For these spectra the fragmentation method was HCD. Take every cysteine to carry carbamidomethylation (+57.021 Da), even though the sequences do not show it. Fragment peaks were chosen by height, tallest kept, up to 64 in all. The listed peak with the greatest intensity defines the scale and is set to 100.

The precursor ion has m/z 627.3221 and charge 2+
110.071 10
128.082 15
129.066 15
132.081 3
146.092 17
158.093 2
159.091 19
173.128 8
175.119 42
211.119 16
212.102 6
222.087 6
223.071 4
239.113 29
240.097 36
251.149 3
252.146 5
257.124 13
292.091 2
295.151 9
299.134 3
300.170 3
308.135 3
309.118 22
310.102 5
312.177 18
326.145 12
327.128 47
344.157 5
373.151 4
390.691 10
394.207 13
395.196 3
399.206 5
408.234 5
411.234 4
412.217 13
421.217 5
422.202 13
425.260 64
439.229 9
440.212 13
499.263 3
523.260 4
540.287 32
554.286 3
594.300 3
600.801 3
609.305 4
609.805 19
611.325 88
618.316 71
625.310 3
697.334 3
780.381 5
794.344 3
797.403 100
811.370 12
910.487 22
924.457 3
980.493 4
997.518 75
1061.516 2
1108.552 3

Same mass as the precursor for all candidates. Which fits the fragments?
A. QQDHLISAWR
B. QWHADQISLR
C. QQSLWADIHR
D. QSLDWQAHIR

Option C.

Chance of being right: 0.99
Peak identities: 110.071 imm(H) | 158.093 y1-NH3+ | 159.091 imm(W) | 175.119 y1+ | 239.113 b2-H2O+ | 240.097 b2-NH3+ | 251.149 internal IH | 257.124 b2+ | 295.151 y2-NH3+ | 300.170 internal LW | 312.177 y2+ | 326.145 b3-H2O+ | 327.128 b3-NH3+ | 344.157 b3+ | 373.151 internal WAD | 390.691 y6-NH3++ | 399.206 y6++ | 408.234 y3-NH3+ | 425.260 y3+ | 439.229 b4-H2O+ | 440.212 b4-NH3+ | 499.263 y8++ | 523.260 y4-NH3+ | 540.287 y4+ | 554.286 y9-H2O++ | 594.300 y5-NH3+ | 611.325 y5+ | 618.316 p-H2O++ | 625.310 b5-H2O+ | 697.334 b6-NH3+ | 780.381 y6-NH3+ | 797.403 y6+ | 811.370 b7-H2O+ | 910.487 y7+ | 924.457 b8-H2O+ | 980.493 y8-NH3+ | 997.518 y8+ | 1061.516 b9-H2O+ | 1108.552 y9-NH3+